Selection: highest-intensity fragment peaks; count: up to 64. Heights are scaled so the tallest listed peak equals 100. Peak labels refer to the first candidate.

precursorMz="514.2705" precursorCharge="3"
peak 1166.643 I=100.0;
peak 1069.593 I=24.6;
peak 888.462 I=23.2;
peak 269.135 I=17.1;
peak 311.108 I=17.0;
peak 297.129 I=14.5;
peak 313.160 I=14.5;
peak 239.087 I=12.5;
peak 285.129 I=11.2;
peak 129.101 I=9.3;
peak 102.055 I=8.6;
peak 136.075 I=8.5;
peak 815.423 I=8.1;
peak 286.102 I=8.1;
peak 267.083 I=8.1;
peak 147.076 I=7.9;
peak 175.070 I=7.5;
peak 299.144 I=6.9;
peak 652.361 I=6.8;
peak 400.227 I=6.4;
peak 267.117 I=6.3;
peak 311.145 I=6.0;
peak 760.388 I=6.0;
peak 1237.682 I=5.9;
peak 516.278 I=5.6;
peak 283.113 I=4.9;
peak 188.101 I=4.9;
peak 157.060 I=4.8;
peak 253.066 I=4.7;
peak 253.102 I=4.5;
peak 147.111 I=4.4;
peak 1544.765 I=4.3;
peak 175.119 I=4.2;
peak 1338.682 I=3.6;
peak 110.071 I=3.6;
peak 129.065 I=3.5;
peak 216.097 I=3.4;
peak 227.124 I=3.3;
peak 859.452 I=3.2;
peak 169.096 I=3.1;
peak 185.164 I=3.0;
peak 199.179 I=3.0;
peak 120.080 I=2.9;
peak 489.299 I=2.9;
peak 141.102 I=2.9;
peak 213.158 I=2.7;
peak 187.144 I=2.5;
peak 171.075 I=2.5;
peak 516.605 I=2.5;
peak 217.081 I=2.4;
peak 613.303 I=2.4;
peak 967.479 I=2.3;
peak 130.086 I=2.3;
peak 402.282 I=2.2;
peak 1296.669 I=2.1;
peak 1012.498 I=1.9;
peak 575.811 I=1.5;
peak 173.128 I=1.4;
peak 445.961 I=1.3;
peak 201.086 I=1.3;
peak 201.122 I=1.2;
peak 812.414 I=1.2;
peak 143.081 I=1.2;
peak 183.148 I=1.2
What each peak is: y(1) +R = 175.12; y(4) 2+ +PC[Carbamidomethyl]H = 285.13; b(7) = 859.45; b(9) +IP = 1069.59; a(2) = 199.18; immonium E = 102.06; immonium H = 110.07
Sequences that fit:
1. IIM[Oxidation]KDEIIPC[Carbamidomethyl]HR - strong
Modifications: oxidation on M3 and carbamidomethylation on C10
Chemical formula: C66H113N19O19S2
Monoisotopic mass: 1539.7902 Da
Share of listed intensity explained: 13%
Cleavages seen: 4 of 11
Protein: Kelch repeat and BTB domain-containing protein 3 (KBTBD3, Q8NAB2)
Residues: 56-67
Precursor neutral mass: 1539.790 Da

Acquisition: Organisms in this study: Homo sapiens and Mus musculus. Polysome or detergent-resistant aggregate proteins precipitated with methanol-chloroform, reduced, alkylated and trypsin digested in urea. Peptides were separated by nanoLC on a C18 EASY-Spray column and analysed by data-dependent MS/MS on a Q Exactive Plus or Orbitrap Elite. Recorded for this sample: method: HCD, Orbitrap MS/MS peak list (MaxQuant). The proteins were cleaved with trypsin. The software merged each recognised isotope cluster into one peak at charge 1.